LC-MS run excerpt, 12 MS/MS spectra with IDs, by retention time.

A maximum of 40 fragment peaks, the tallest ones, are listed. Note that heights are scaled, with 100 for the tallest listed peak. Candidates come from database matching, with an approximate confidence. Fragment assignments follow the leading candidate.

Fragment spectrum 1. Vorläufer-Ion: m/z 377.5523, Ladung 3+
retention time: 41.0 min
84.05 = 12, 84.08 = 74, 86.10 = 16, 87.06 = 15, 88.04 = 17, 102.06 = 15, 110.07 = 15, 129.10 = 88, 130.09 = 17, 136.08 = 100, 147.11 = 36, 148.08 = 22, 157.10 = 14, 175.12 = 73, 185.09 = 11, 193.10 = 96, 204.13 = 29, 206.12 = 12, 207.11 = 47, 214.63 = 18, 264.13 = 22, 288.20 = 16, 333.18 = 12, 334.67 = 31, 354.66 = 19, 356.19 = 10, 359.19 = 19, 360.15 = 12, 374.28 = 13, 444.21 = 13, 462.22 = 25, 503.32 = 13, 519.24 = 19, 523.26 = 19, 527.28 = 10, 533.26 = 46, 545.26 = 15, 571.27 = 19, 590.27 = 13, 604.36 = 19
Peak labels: 147.11 y1 +K; 374.28 y3 +VK; 503.32 y4 +E; 604.36 y5 +T; 359.19 b3 +KET; 527.28 b5 +PA; 129.10 y1-18; 130.09 y1-17; 84.05 imm. E-18; 84.08 imm. K-17; 102.06 imm. E
Peptide candidates:
1. KETPATEVKK [strong]
Mass error: +0.7 ppm; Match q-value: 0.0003; Stretches of unproven order: K1-T3, P4-A5, V8-K9

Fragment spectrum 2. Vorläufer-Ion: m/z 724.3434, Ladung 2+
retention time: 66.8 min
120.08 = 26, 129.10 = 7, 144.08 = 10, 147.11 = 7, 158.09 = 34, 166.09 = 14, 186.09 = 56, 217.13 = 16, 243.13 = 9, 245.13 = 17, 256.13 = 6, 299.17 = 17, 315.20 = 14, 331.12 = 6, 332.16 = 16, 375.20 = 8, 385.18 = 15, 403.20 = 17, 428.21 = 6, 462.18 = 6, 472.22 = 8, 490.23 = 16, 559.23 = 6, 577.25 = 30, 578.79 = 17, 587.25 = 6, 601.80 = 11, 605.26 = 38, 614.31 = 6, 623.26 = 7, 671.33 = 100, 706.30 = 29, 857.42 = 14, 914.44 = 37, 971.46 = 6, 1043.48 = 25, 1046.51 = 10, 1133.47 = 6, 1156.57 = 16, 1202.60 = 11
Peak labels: 147.11 y1 +K; 315.20 y3 +PA; 1046.51 y9; 331.12 b3 +SNE; 1133.47 b10; 129.10 y1-18; 120.08 imm. F
Peptide candidates:
1. SNEAPFKEDDPAK [strong]
Mass error: +6.6 ppm; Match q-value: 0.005; Stretches of unproven order: S1-E3, P5-D10, P11-A12

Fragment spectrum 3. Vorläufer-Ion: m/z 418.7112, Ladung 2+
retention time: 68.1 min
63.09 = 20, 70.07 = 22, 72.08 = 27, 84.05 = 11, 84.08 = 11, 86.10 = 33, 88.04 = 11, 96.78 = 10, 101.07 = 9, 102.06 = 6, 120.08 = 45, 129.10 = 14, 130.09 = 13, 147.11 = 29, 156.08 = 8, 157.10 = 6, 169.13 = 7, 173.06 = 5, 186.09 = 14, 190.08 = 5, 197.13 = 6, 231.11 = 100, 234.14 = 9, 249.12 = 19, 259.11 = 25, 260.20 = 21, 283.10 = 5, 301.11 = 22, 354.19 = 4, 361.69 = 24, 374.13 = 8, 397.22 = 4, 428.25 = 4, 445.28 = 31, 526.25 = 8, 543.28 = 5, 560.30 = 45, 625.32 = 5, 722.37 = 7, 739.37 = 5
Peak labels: 147.11 y1 +K; 260.20 y2 +I; 445.28 y4 +GQ; 560.30 y5 +D; 354.19 y6^2 +F; 129.10 y1-18; 130.09 y1-17; 428.25 y4-17; 543.28 y5-17; 259.11 b2-18; 374.13 b3-18; 102.06 a1; 249.12 a2; 173.06 int(DG); 186.09 int(GQ); 301.11 int(DGQ); 84.05 imm. E-18; 84.08 imm. K-17; 86.10 imm. L/I; 88.04 imm. D; 101.07 imm. Q; 120.08 imm. F
Peptide candidates:
1. EFDGQIK [very strong]
Mass error: +0.3 ppm; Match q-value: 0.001; Stretches of unproven order: G4-Q5

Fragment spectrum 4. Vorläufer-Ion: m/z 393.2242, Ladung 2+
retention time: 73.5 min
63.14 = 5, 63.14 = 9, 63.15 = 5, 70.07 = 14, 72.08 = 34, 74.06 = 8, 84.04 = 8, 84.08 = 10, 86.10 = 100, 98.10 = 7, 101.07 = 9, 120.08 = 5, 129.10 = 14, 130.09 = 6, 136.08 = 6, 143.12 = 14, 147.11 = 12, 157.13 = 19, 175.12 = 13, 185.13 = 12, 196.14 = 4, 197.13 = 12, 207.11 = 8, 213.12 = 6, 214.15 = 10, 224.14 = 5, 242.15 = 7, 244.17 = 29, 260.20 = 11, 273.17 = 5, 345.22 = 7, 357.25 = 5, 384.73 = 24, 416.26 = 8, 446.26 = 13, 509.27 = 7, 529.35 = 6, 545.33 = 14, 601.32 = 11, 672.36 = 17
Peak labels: 147.11 y1 +K; 244.17 y2 +P; 357.25 y3 +L; 601.32 y5 +ED; 672.36 y6 +A; 185.13 b2 +LA; 129.10 y1-18; 130.09 y1-17; 157.13 a2; 70.07 imm. P; 84.04 imm. E-18; 84.08 imm. K-17; 86.10 imm. L/I
Peptide candidates:
1. LAEDLPK [strong]
Mass error: +1.0 ppm; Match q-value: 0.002; Stretches of unproven order: E3-D4

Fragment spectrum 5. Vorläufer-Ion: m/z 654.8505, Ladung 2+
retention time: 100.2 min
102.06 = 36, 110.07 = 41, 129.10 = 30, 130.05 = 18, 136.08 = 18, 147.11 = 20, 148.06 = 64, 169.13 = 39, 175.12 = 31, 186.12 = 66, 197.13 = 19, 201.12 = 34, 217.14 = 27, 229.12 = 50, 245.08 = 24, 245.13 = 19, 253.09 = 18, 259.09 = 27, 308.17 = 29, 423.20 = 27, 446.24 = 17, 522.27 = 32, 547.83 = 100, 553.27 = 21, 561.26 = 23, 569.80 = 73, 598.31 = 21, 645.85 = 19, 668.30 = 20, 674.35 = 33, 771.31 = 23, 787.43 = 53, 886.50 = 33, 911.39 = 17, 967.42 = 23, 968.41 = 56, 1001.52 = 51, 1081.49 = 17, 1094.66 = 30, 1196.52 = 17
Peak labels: 175.12 y1 +R; 446.24 y4 +EAA; 561.26 y5 +D; 674.35 y6 +I; 787.43 y7 +L; 886.50 y8 +V; 1001.52 y9 +D; 569.80 y10^2 +H; 598.31 y11^2 +G; 308.17 b3 +LGH; 423.20 b4 +D; 522.27 b5 +V; 645.85 prec-18^2; 102.06 imm. E; 110.07 imm. H
Peptide candidates:
1. LGHDVLIDEAAR [very strong]
Mass error: +2.4 ppm; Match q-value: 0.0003; Stretches of unproven order: E9-A11

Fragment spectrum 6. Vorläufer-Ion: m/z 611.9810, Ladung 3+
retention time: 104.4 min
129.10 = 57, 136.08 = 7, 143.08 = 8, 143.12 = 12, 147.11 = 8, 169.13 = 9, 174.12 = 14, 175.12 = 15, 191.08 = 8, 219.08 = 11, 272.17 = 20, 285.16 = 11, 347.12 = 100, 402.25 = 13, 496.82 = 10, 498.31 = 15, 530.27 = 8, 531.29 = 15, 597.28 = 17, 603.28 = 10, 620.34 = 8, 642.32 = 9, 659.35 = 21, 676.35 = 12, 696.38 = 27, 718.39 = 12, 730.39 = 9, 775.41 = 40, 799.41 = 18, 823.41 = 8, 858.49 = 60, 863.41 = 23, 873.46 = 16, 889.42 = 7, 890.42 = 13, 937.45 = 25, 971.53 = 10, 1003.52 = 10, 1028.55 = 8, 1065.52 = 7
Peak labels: 175.12 y1 +R; 402.25 y3 +LN; 531.29 y4 +E; 659.35 y5 +Q; 863.41 y7 +GM[Oxidation]; 530.27 y9^2 +PV; 718.39 b7; 775.41 b8 +G; 971.53 b10 +PV; 1028.55 b11 +G; 642.32 y5-17; 799.41 y7-64; 823.41 y15-18^2; 143.12 a2
Peptide candidates:
1. LGDHPVVGPVGM[Oxidation]QELNR [very strong]
Mass error: +0.5 ppm; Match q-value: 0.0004; Stretches of unproven order: L1-V7, P9-V10, L15-N16

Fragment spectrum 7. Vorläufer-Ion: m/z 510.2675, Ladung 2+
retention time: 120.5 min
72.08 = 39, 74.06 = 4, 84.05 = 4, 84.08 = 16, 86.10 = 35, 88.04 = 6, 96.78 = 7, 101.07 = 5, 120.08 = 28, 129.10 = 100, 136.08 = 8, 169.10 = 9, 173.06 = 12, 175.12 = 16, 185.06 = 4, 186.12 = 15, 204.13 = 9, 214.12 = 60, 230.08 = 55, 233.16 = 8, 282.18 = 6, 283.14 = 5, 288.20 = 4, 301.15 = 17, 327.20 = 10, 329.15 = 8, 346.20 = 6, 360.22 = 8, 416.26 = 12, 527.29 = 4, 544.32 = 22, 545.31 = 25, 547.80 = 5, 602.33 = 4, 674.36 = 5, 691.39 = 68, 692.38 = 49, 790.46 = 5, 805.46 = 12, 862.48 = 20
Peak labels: 175.12 y1 +R; 288.20 y2 +L; 416.26 y3 +Q; 544.32 y4 +Q; 691.39 y5 +F; 346.20 y5^2; 790.46 y6 +V; 173.06 b2 +DG; 230.08 b3 +G; 329.15 b4 +V; 527.29 y4-17; 674.36 y5-17; 88.04 a1; 301.15 a4; 214.12 int(GGV); 72.08 imm. V; 84.05 imm. Q-17; 86.10 imm. L/I; 101.07 imm. Q; 120.08 imm. F
Peptide candidates:
1. DGGVFQQLR [very strong]
Mass error: +0.8 ppm; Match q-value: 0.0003; Stretches of unproven order: D1-G2

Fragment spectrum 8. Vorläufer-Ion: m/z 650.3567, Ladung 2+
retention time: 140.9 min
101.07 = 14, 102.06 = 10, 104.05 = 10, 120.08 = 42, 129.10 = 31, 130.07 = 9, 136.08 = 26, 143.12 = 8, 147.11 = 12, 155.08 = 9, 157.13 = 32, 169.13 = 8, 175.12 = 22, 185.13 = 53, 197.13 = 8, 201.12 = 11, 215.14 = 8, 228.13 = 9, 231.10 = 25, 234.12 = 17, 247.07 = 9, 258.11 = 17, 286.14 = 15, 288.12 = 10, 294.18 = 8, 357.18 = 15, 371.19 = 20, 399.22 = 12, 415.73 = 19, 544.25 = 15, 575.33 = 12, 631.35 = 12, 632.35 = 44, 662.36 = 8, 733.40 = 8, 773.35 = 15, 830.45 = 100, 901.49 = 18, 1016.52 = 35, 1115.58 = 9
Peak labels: 175.12 y1 +R; 575.33 y5; 662.36 y6 +S; 733.40 y7 +A; 830.45 y8 +P; 415.73 y8^2; 901.49 y9 +A; 1016.52 y10 +D; 1115.58 y11 +V; 185.13 b2 +AL; 399.22 b4 +VD; 157.13 a2; 286.14 int(VDA); 120.08 imm. F
Peptide candidates:
1. ALVDAPASPFVGR [very strong]
Mass error: +0.4 ppm; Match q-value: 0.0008; Stretches of unproven order: A1-L2, P9-G12

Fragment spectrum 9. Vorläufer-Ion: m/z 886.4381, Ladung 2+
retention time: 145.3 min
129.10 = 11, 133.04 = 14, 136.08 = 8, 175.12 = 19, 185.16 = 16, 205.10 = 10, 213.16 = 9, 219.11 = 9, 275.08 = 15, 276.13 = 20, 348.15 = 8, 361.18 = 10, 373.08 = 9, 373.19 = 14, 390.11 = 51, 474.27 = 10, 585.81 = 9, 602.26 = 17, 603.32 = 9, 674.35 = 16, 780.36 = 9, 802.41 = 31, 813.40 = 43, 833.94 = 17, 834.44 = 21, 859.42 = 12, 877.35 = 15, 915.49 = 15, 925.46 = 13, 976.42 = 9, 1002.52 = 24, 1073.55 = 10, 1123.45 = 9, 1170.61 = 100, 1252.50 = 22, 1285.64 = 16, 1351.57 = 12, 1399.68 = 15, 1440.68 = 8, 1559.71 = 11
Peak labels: 175.12 y1 +R; 361.18 y3 +AD; 474.27 y4 +L; 674.35 y6 +AE; 802.41 y7 +Q; 915.49 y8 +I; 1002.52 y9 +S; 1073.55 y10 +A; 1170.61 y11 +P; 585.81 y11^2; 1285.64 y12 +D; 1399.68 y13 +N; 1559.71 y14 +C[Carbamidomethyl]; 780.36 y14^2; 213.16 b2 +LV; 373.19 b3 +C[Carbamidomethyl]; 602.26 b5 +ND; 185.16 a2; 275.08 int(C[Carbamidomethyl]N); 390.11 int(C[Carbamidomethyl]ND); 133.04 imm. C(cam)
Peptide candidates:
1. LVC[Carbamidomethyl]NDPASIQAELADR [very strong]
Mass error: +2.6 ppm; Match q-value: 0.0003; Stretches of unproven order: L1-V2, A11-E12, A14-D15
Apparently also in the isolation window: GFAFVEM[Oxidation]VNDEDEQK, charge 2, m/z 887.39; its peaks: 205.10 b2; 276.13 b3; 877.35 y7; 976.42 y8; 1123.45 y9; 1252.50 y10; 1351.57 y11

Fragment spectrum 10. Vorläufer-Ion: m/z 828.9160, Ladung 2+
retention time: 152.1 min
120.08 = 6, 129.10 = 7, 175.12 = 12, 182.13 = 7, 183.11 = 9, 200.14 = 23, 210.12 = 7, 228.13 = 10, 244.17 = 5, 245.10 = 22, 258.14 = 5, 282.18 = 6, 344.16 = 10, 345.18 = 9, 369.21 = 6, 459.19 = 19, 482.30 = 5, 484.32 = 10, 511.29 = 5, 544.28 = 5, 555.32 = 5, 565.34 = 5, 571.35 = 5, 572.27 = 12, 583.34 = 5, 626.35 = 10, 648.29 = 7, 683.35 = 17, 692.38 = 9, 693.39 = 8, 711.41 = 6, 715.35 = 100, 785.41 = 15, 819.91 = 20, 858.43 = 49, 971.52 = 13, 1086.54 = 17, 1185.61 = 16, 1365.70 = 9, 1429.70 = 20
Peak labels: 175.12 y1 +R; 648.29 y6; 858.43 y8 +PL; 971.52 y9 +L; 1086.54 y10 +D; 1185.61 y11 +V; 1429.70 y13 +PM[Oxidation]; 715.35 y13^2; 228.13 b2 +QV; 1365.70 y13-64; 683.35 y13-64^2; 210.12 b2-18; 200.14 a2; 819.91 prec-18^2; 245.10 int(PM[Oxidation]); 344.16 int(VPM[Oxidation]); 459.19 int(PM[Oxidation]VD); 572.27 int(PM[Oxidation]VDL)
Peptide candidates:
1. QVPM[Oxidation]VDLPLGATEDR [very strong]
Mass error: -0.9 ppm; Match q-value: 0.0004; Stretches of unproven order: Q1-V2, P3-M4, P8-L9, G10-D14

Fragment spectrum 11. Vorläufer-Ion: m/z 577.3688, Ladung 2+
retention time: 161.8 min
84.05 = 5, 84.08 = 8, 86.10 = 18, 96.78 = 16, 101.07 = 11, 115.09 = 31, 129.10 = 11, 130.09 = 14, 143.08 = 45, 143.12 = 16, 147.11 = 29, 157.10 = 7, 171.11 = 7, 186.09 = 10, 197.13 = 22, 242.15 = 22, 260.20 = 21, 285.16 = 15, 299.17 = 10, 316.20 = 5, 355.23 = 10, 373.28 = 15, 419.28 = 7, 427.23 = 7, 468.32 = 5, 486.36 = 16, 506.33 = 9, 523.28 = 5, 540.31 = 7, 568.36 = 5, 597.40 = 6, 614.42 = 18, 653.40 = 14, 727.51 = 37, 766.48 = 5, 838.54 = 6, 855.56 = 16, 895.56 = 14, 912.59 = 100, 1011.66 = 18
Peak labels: 147.11 y1 +K; 260.20 y2 +I; 373.28 y3 +L; 486.36 y4 +L; 614.42 y5 +Q; 727.51 y6 +L; 855.56 y7 +Q; 912.59 y8 +G; 1011.66 y9 +V; 506.33 y9^2; 143.08 b2 +AA; 242.15 b3 +V; 299.17 b4 +G; 427.23 b5 +Q; 540.31 b6 +L; 129.10 y1-18; 130.09 y1-17; 597.40 y5-17; 838.54 y7-17; 895.56 y8-17; 523.28 b6-17; 115.09 a2; 568.36 prec-18^2; 143.12 int(AV-28); 157.10 int(VG); 171.11 int(AV); 186.09 int(GQ); 285.16 int(VGQ); 355.23 int(LQL); 468.32 int(LQLL); 84.05 imm. Q-17; 84.08 imm. K-17; 86.10 imm. L/I; 101.07 imm. Q
Peptide candidates:
1. AAVGQLQLLIK [very strong]
Mass error: +0.0 ppm; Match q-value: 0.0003; Stretches of unproven order: none

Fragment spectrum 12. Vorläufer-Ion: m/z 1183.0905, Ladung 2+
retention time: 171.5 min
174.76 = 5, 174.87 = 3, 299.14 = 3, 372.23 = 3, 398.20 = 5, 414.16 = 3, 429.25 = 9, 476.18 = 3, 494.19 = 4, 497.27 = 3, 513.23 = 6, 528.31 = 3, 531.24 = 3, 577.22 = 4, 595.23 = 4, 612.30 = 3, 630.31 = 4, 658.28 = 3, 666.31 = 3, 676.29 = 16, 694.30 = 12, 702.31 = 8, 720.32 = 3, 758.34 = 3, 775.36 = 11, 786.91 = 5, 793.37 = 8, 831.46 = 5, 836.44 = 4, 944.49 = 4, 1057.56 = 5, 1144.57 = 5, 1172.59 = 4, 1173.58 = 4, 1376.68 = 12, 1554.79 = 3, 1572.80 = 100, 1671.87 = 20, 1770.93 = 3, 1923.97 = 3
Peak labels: 372.23 y4; 429.25 y5 +G; 528.31 y6 +V; 944.49 y11; 1057.56 y12 +L; 1172.59 y13 +D; 1376.68 y15 +GF; 1572.80 y17 +PV; 786.91 y17^2; 1671.87 y18 +V; 836.44 y18^2; 1770.93 y19 +V; 494.19 b4; 595.23 b5 +T; 694.30 b6 +V; 793.37 b7 +V; 1554.79 y17-18; 476.18 b4-18; 577.22 b5-18; 676.29 b6-18; 775.36 b7-18; 666.31 a6
Peptide candidates:
1. YDSQTVVPVGFDLSNSGAVGPGAK [strong]
Mass error: +2.8 ppm; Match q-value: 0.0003; Stretches of unproven order: Y1-Q4, P8-V9, G10-F11, S14-A18, P21-K24

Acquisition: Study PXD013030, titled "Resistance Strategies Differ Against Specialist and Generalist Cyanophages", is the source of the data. Digestion enzyme: trypsin. The peptide ions were fragmented by HCD; the mass spectrometer was Q Exactive.